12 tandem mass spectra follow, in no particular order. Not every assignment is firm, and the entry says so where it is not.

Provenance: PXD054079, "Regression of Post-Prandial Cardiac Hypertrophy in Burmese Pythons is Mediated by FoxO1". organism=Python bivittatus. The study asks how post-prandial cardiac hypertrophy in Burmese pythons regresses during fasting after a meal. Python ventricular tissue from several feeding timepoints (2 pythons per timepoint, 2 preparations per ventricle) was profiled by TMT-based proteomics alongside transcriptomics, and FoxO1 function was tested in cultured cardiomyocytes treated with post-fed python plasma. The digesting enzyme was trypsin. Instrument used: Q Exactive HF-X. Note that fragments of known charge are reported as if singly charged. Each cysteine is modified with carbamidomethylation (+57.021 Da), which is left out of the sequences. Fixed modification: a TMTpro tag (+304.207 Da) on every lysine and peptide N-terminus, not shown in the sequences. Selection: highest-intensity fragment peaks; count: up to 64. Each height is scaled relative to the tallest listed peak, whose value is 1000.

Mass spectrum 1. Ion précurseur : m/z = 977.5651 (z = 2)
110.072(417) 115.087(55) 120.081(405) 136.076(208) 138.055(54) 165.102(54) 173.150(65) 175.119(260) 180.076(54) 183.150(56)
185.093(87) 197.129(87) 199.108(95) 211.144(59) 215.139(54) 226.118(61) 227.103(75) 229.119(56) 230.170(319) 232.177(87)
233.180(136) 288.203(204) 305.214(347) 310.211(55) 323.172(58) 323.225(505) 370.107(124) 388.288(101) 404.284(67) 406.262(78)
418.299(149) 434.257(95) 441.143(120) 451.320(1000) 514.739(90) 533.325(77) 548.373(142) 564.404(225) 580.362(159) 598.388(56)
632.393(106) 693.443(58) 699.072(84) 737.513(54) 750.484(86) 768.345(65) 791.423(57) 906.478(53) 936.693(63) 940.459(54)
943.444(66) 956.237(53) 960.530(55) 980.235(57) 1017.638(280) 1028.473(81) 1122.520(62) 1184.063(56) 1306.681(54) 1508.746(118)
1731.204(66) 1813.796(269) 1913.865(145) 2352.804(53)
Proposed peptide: none found

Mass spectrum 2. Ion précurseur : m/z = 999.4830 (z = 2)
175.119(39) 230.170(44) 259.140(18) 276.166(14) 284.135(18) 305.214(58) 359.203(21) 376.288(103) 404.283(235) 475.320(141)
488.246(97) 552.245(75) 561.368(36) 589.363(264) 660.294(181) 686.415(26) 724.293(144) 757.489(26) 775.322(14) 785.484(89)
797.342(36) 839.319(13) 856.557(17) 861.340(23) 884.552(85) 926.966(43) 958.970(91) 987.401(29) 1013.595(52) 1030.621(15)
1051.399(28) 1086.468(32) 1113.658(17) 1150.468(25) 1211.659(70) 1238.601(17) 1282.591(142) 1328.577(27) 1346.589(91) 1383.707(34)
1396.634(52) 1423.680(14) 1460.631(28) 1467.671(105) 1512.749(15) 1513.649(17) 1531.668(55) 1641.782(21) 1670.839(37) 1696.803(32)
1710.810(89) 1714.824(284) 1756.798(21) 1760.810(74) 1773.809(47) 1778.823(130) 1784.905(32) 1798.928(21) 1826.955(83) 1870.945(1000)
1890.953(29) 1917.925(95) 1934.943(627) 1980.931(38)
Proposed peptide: unidentified

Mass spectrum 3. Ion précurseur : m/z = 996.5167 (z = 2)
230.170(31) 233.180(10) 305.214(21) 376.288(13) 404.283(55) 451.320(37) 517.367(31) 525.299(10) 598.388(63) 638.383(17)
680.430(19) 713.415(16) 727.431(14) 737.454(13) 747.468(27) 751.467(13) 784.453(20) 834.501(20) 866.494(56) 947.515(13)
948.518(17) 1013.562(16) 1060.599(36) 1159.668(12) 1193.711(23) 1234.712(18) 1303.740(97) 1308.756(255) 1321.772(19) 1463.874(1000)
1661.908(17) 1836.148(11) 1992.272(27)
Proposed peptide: unidentified

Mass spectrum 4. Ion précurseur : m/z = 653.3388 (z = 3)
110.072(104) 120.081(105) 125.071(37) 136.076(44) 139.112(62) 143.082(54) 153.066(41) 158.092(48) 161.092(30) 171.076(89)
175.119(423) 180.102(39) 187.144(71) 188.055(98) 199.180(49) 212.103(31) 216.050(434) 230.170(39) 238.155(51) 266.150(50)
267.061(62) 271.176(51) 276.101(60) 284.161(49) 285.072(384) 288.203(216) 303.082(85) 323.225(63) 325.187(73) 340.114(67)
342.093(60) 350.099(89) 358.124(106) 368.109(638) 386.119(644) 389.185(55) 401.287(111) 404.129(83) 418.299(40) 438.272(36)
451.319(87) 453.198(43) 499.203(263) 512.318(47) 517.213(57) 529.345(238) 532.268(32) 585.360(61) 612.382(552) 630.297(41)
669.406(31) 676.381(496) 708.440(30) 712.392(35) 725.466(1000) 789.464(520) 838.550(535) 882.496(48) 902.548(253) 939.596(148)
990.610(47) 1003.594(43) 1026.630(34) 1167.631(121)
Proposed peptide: unknown

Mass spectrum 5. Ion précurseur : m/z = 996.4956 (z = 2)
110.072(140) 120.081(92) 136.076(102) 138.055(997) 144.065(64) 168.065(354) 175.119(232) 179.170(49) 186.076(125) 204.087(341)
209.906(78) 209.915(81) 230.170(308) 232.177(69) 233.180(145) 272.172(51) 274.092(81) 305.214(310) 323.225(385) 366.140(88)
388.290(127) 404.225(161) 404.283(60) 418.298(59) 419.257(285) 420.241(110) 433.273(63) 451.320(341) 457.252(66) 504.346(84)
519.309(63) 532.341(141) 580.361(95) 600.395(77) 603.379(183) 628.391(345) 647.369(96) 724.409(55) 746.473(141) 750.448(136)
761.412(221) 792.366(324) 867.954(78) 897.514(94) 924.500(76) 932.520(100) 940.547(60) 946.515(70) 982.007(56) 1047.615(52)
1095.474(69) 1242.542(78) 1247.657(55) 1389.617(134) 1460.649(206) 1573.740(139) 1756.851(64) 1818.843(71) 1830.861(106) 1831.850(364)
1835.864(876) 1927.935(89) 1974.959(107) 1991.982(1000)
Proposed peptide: no peptide assigned

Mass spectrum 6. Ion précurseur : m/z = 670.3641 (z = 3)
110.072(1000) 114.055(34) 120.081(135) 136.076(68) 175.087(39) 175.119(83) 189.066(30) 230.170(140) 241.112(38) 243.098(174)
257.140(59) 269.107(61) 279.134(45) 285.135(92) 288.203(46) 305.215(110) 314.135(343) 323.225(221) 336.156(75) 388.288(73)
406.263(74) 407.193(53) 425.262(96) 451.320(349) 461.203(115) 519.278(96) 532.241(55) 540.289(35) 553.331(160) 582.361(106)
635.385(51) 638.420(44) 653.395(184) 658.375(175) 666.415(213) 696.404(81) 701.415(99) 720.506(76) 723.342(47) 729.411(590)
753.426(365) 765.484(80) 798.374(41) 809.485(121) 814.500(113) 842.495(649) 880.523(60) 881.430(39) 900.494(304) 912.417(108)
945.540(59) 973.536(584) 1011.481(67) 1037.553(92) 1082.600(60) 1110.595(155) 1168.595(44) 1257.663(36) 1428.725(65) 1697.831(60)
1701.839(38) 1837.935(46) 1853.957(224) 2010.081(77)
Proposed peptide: unidentified

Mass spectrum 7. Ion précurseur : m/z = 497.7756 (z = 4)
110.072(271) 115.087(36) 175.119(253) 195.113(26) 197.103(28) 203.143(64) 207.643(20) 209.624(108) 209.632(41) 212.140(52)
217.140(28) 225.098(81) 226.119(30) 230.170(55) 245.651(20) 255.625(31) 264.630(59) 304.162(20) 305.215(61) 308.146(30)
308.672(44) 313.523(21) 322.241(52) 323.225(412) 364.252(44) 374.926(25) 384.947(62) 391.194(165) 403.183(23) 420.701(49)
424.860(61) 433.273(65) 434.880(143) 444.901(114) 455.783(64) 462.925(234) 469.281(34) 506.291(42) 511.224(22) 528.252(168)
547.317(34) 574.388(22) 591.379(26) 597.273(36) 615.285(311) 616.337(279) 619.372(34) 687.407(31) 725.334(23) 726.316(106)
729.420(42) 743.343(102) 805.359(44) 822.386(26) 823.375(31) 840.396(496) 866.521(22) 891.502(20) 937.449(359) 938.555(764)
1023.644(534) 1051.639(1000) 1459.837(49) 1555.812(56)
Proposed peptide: unassigned

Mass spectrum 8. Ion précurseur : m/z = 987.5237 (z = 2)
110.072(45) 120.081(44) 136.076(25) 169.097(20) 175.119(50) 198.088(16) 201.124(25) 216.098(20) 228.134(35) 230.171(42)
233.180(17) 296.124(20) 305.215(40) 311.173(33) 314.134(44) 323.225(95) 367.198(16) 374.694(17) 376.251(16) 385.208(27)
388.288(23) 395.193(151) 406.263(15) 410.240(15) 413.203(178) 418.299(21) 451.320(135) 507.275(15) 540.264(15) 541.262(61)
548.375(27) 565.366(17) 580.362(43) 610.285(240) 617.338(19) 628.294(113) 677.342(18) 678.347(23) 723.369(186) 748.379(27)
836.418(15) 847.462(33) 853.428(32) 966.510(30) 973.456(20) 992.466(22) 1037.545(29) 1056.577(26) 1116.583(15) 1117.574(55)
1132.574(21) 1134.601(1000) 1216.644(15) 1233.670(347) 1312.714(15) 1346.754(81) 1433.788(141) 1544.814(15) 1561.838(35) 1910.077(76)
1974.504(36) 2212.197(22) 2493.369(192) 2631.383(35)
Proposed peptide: no confident match

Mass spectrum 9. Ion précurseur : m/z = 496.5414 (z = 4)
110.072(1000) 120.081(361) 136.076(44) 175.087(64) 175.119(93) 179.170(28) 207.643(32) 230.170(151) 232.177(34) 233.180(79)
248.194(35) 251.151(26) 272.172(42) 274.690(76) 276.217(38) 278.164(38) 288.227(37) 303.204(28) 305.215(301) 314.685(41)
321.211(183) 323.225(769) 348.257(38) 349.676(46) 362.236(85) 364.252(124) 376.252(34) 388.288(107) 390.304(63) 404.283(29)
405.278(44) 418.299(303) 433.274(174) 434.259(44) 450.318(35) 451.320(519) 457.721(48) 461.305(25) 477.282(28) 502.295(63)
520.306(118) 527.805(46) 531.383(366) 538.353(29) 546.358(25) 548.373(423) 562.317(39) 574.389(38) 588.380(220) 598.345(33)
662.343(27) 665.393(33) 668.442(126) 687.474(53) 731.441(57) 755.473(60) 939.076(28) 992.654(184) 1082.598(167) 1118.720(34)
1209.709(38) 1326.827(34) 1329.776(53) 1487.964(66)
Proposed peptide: none found

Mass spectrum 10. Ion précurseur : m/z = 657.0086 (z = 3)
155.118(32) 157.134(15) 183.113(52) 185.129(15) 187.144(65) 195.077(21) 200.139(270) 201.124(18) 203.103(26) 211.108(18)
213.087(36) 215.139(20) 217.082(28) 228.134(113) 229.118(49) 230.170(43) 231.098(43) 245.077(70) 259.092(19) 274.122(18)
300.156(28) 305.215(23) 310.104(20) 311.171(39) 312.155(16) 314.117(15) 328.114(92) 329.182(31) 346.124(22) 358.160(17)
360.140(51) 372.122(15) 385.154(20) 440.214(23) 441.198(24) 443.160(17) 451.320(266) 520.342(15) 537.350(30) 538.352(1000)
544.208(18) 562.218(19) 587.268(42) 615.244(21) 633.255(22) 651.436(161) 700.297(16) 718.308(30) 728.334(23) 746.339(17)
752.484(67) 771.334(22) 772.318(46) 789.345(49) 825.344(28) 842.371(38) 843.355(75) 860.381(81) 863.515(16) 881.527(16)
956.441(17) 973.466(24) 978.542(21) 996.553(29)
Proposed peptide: unassigned

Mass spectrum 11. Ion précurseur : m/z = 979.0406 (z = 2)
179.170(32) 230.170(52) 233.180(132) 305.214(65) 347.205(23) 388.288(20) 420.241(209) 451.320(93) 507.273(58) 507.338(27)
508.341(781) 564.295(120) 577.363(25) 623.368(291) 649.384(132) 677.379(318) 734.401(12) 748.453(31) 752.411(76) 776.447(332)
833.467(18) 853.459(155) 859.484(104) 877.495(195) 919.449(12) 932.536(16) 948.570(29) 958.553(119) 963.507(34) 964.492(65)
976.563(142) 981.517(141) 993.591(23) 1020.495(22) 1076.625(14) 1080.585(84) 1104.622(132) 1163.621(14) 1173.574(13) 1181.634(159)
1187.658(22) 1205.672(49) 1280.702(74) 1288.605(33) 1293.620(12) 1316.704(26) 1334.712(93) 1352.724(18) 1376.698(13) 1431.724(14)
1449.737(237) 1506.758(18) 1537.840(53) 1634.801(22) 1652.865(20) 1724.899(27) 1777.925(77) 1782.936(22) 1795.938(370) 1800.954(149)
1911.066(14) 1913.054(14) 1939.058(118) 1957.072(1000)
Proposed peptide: none found

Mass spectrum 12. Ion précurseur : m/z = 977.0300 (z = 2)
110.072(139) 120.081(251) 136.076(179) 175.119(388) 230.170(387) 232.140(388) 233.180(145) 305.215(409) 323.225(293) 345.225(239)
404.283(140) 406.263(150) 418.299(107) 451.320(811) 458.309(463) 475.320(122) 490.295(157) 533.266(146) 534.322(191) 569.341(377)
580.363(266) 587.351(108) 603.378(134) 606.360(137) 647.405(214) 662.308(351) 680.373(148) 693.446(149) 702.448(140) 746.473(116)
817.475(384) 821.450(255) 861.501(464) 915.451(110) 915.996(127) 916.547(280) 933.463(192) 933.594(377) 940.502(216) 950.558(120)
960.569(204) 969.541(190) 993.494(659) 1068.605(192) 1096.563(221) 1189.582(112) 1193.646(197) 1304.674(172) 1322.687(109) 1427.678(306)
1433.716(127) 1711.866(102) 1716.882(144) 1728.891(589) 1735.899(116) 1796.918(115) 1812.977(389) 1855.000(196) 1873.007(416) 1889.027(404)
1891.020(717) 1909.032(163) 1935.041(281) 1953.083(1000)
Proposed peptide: no confident match